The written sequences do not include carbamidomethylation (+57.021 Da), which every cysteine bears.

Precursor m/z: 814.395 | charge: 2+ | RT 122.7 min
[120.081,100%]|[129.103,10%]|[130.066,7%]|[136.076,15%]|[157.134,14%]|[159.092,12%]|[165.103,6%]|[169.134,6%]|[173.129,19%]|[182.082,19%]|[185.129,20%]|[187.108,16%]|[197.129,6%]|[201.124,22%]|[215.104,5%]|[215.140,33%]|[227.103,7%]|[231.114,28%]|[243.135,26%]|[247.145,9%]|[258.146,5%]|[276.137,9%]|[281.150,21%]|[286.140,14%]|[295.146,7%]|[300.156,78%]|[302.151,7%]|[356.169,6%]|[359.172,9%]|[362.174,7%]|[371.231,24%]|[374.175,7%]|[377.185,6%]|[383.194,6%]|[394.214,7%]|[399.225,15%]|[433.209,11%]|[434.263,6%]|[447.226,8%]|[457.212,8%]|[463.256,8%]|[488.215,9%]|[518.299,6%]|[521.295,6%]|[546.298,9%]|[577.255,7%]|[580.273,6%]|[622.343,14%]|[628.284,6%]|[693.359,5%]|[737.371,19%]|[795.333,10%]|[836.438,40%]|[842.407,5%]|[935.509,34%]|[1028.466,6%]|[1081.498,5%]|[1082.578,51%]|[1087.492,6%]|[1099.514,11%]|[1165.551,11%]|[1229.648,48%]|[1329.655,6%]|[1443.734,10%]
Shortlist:
1. EIMTNGPVEGAFTVY, 99%
Molecular formula: C73H110N16O24S | Theoretical neutral mass: 1626.7600 Da | Explained intensity: 31% | Bonds covered: 7 of 14 | Protein: Peptidase C1A papain C-terminal domain-containing protein (NEMVEDRAFT_v1g191860, A7SNX0) | Taxon: Nematostella vectensis | Measured neutral mass: 1626.775 Da | Stretches of unproven order: E1-I2, T4-V8, E9-G10, F12-T13
Ions assigned:
120.081  imm F
136.076  imm Y
182.082  y1
215.140  a2
243.135  b2
276.137  int(GAF)
281.150  y2
286.140  int(VEG)
356.169  b3-H2O
374.175  b3
377.185  int(GAFT)
383.194  int(GPVE)
457.212  b4-H2O
628.284  b6-H2O
842.407  b8
1028.466  b10
1081.498  b11-H2O
1099.514  b11

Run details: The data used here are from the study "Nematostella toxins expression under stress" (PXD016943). Derived from Nematostella vectensis. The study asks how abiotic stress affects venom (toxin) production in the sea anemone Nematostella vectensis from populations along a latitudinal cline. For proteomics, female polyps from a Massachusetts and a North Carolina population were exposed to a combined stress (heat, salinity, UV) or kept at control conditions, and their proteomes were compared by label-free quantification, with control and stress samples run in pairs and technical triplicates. Recorded for this sample: material: whole polyps (3 females pooled); strain: North Carolina population; treatment: control (20 °C, normal conditions). For digestion, trypsin was used. Instrument = Q Exactive; fragmentation = HCD.